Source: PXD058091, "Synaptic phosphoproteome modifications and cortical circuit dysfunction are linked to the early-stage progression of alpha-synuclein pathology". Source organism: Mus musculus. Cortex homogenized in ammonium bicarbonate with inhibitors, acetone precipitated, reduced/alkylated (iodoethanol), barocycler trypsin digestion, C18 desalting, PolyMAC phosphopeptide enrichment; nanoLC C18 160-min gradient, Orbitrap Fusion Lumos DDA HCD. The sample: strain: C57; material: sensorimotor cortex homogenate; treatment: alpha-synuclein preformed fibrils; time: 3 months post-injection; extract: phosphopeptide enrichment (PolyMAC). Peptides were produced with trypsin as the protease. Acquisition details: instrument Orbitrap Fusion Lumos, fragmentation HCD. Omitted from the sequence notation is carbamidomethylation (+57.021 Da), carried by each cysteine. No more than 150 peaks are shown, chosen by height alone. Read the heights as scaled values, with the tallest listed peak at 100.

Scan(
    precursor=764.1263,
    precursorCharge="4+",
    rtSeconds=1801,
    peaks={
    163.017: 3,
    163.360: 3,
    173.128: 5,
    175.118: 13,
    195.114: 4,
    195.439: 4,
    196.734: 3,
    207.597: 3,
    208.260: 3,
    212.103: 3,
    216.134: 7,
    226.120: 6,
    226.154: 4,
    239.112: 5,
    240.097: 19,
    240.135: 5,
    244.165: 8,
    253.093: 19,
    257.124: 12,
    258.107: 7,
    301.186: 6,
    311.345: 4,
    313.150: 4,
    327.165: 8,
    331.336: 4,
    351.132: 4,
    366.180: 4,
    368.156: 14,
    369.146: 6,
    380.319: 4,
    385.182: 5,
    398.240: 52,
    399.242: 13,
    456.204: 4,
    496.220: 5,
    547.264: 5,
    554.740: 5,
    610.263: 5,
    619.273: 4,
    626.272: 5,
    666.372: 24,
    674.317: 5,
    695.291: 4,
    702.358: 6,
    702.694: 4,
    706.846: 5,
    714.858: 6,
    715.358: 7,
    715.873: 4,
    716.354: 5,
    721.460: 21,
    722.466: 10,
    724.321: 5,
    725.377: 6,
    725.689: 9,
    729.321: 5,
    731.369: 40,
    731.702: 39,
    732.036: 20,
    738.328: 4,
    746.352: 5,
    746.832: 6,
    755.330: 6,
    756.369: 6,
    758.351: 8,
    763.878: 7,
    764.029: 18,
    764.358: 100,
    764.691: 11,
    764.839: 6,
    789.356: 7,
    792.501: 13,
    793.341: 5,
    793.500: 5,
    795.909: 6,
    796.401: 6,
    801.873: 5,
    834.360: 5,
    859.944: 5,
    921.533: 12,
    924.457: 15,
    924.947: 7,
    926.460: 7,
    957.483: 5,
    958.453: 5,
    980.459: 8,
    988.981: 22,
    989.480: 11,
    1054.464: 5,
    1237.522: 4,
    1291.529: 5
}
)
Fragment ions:
m/z 244.165: y(2)
m/z 301.186: y(3)
m/z 398.240: y(4)
m/z 721.460: y(7)
m/z 792.501: y(8)
m/z 921.533: y(9)
m/z 253.093: b(2)
m/z 554.740: b(12)++
m/z 746.832: b(15)++
m/z 626.272: b(18)+++
m/z 226.154: y(2)-H2O
m/z 834.360: b(10)-H2O
m/z 610.263: b(13)-NH3++
m/z 738.328: b(15)-NH3++
m/z 385.182: internal-QQQ
m/z 399.242: y(4) iso1
m/z 722.466: y(7) iso1
m/z 793.500: y(8) iso1
Rank 1: DHGGGGGGKEQQQQQQQQQQEAPLIPGPK
Reliability: 0.90
Modifications: none
Explained intensity: 23%
Bonds covered: 10 of 28
Source protein: PR domain zinc finger protein 8 (Prdm8, Q8BZ97)
Protein positions: 200-228
Order taken from the database: D1-H2, G3-Q12, P23-I25, P28-K29